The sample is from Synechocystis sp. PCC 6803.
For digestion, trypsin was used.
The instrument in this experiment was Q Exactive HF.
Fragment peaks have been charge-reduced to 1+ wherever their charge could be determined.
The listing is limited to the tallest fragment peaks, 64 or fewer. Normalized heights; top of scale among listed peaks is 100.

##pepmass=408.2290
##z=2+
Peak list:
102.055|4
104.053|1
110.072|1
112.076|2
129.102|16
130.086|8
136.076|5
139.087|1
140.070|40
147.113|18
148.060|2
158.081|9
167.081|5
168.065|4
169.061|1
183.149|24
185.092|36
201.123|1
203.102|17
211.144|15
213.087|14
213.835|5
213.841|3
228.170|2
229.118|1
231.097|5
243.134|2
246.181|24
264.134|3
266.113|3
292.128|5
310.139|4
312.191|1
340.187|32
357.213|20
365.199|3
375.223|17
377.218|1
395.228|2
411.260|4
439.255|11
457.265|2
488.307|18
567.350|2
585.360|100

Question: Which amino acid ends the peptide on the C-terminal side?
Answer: K, that is, lysine.

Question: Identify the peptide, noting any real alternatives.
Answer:
* ETPIEVK - 99%

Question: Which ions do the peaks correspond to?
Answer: 102.055 -> a1; 129.102 -> y1-H2O; 130.086 -> y1-NH3; 147.113 -> y1; 183.149 -> int. PI-CO; 201.123 -> int. EV-CO; 203.102 -> a2; 211.144 -> int. PI; 213.087 -> b2-H2O; 228.170 -> y2-H2O; 229.118 -> int. EV; 231.097 -> b2; 243.134 -> int. IE; 246.181 -> y2; 310.139 -> b3-H2O; 312.191 -> int. TPI; 340.187 -> int. PIE; 357.213 -> y3-H2O; 375.223 -> y3; 439.255 -> int. PIEV; 488.307 -> y4; 567.350 -> y5-H2O; 585.360 -> y5

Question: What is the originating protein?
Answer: Large ribosomal subunit protein bL25 (rplY, P73289), residues 58 to 64.